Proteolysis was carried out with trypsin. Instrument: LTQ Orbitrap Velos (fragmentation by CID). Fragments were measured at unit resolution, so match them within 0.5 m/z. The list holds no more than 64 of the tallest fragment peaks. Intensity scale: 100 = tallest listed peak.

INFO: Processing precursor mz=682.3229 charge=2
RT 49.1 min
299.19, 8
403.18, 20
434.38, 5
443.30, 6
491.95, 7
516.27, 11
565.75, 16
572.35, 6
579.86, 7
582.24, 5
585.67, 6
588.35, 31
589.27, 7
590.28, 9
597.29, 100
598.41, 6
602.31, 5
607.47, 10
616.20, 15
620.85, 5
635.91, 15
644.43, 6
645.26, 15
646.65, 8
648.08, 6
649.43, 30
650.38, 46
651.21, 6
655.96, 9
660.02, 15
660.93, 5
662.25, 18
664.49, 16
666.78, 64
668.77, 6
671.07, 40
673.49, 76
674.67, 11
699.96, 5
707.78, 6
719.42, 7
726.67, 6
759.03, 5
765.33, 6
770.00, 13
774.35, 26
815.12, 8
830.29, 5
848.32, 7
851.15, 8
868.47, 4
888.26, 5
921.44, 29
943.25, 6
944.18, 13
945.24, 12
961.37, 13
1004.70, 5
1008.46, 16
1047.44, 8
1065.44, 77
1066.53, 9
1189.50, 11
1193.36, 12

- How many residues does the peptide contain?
  Residues: 11.

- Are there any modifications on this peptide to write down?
  Yes, report N-ethylmaleimide on C10.

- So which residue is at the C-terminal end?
  R = arginine.

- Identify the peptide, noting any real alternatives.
  GLQGSFEELC[+125.0477]R [99%]

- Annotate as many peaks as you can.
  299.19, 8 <b_3>
403.18, 20 <y_2>
434.38, 5 <n/a>
443.30, 6 <b_5>
491.95, 7 <n/a>
516.27, 11 <y_3>
565.75, 16 <n/a>
572.35, 6 <b_6-H2O>
579.86, 7 <n/a>
582.24, 5 <n/a>
585.67, 6 <n/a>
588.35, 31 <y_9-H2O++>
589.27, 7 <n/a>
590.28, 9 <b_6>
597.29, 100 <y_9++>
598.41, 6 <n/a>
602.31, 5 <n/a>
607.47, 10 <n/a>
616.20, 15 <n/a>
620.85, 5 <n/a>
635.91, 15 <n/a>
644.43, 6 <n/a>
645.26, 15 <y_4>
646.65, 8 <n/a>
648.08, 6 <n/a>
649.43, 30 <n/a>
650.38, 46 <n/a>
651.21, 6 <n/a>
655.96, 9 <n/a>
660.02, 15 <n/a>
660.93, 5 <n/a>
662.25, 18 <n/a>
664.49, 16 <n/a>
666.78, 64 <n/a>
668.77, 6 <n/a>
671.07, 40 <n/a>
673.49, 76 <p-H2O++>
674.67, 11 <n/a>
699.96, 5 <n/a>
707.78, 6 <n/a>
719.42, 7 <b_7>
726.67, 6 <n/a>
759.03, 5 <n/a>
765.33, 6 <n/a>
770.00, 13 <n/a>
774.35, 26 <y_5>
815.12, 8 <n/a>
830.29, 5 <b_8-H2O>
848.32, 7 <b_8>
851.15, 8 <n/a>
868.47, 4 <n/a>
888.26, 5 <n/a>
921.44, 29 <y_6>
943.25, 6 <n/a>
944.18, 13 <n/a>
945.24, 12 <n/a>
961.37, 13 <b_9>
1004.70, 5 <n/a>
1008.46, 16 <y_7>
1047.44, 8 <y_8-H2O>
1065.44, 77 <y_8>
1066.53, 9 <y_8 M+1>
1189.50, 11 <b_10>
1193.36, 12 <n/a>

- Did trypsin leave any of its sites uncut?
  There are none.

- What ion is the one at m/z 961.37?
  At m/z 961.37: b_9, corresponding to the first 9 residues (GLQGSFEEL), charge 1+.

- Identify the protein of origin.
  Long-chain-fatty-acid--CoA ligase 1 (Acsl1, P41216), residues 617 to 627.

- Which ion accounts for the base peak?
  At m/z 597.29: y_9++, corresponding to the last 9 residues (QGSFEELCR), charge 2+.